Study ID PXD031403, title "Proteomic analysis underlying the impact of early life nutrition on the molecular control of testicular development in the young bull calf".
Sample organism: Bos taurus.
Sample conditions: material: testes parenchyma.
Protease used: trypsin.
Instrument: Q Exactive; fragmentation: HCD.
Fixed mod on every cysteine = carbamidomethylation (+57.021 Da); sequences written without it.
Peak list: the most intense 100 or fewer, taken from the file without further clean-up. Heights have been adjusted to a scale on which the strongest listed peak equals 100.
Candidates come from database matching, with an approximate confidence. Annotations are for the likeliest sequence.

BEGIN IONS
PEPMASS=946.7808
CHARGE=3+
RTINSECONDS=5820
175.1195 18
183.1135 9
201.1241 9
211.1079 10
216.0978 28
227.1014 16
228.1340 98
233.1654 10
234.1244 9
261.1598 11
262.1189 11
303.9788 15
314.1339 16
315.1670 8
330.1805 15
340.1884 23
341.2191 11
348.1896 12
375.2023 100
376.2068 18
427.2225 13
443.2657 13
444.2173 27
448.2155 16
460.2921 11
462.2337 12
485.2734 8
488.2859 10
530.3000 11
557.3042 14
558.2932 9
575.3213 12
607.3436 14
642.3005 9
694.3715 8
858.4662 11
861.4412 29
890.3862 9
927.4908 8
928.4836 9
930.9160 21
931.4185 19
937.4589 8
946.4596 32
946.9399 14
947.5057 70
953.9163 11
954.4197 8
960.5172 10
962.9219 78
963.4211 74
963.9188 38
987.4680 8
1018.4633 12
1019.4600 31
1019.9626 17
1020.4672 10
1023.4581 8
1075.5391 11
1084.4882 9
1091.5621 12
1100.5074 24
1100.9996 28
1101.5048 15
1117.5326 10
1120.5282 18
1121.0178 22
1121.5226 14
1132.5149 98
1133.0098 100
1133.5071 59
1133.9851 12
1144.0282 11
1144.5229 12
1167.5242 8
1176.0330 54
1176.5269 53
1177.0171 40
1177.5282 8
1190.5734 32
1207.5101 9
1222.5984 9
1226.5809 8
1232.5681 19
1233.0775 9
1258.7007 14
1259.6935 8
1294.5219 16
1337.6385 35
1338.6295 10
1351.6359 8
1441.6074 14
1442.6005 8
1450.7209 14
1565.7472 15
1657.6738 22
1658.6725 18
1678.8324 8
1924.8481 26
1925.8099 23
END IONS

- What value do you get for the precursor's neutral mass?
  The value is 2837.321 Da, the product of (m/z − 1.00728) and 3.

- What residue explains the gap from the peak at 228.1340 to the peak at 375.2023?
  Measured gap 147.0683 versus residue mass 147.0684: a match to phenylalanine (F).

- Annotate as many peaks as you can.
  y1 +R 175.1195, y4 +SAD 448.2155, y6 +GH 642.3005, y8 +TM(ox) 890.3862, y11 +TSE 1207.5101, y12 +S 1294.5219, y13 +F 1441.6074, y15 +SE 1657.6738, y18 +PAV 1924.8481, y18++ 962.9219, y19++ +L 1019.4600, y21++ +PE 1132.5149, y22++ +S 1176.0330, y23++ +L 1232.5681, b2 +LN 228.1340, b3 +F 375.2023, b4 +L 488.2859, b5 +S 575.3213, y4-NH3++ 216.0978, y18-H2O++ 953.9163, y19-CH4SO++ 987.4680, y22-CH4SO++ 1144.0282, y22-NH3++ 1167.5242, b2-NH3 211.1079, b5-H2O 557.3042, b5-NH3 558.2932, a4 460.2921, int. LS-H2O 183.1135, int. LS 201.1241, int. PE 227.1014, int. FL-CO 233.1654, int. NF-CO 234.1244, int. FL 261.1598, int. NF 262.1189, int. SPE 314.1339, int. PEL 340.1884, int. LSPE 427.2225, int. NFLS 462.2337, int. PELPAV 607.3436, b3 isotope 376.2068, y18-H2O++ isotope 954.4197, y18++ isotope 963.4211, y18++ 2nd isotope 963.9188, y19++ isotope 1019.9626, y19++ 2nd isotope 1020.4672, y21++ isotope 1133.0098, y21++ 2nd isotope 1133.5071, y22-CH4SO++ isotope 1144.5229, y22++ isotope 1176.5269, y23++ isotope 1233.0775, y13 isotope 1442.6005, y15 isotope 1658.6725

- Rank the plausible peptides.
  LNFLSPELPAVSEFSTSETM(ox)GHSADR (prob. 99%)
Further peaks fit a co-eluting peptide: SQLDLFDDVGTFASGPPK [z=2] - y3 341.2191, y5 485.2734, y10 960.5172, y11 1075.5391, y12 1190.5734, y13 1337.6385, b12 1338.6295, y14 1450.7209, y15 1565.7472, y16 1678.8324